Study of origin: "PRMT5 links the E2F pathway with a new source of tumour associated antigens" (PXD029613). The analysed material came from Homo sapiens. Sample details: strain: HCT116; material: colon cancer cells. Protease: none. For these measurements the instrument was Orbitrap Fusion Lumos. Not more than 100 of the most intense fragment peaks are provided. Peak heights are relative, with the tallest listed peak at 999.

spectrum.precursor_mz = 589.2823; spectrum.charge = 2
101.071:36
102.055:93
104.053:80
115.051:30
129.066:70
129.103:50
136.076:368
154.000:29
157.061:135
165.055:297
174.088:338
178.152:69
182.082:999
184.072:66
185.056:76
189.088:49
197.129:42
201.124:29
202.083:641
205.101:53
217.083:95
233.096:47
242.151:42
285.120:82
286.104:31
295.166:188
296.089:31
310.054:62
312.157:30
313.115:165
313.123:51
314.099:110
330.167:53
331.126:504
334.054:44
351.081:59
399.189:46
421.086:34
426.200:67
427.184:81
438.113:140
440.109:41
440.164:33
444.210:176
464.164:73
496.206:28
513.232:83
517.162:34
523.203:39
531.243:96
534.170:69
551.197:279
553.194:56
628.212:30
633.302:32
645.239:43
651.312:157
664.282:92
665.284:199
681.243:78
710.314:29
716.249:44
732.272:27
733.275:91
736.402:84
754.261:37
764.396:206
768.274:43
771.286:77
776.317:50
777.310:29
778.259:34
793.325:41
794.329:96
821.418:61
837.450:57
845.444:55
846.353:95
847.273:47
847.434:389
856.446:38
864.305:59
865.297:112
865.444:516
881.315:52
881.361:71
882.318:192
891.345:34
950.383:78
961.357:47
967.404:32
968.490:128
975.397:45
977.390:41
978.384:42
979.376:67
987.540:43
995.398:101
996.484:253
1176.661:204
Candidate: RTEYTITMY (confidence 0.95)
Monoisotopic mass: 1176.5485 Da; Intensity explained: 31%; Bonds covered: 4 of 8; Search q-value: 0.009; Source protein: Serine/threonine-protein kinase/endoribonuclease IRE1 (ERN1, O75460); Neutral mass: 1176.550 Da; Order not shown by the fragments: R1-T5
Peak assignments: y1+ 182.082, b7+ 865.444, b7-H2O+ 847.434, Y immonium 136.076, b8+ 996.484, b6+ 764.396, b5+ 651.312, a8+ 968.490, E immonium 102.055, a6+ 736.402, M immonium 104.053, a7+ 837.450, y2+ 313.123, b5-H2O+ 633.302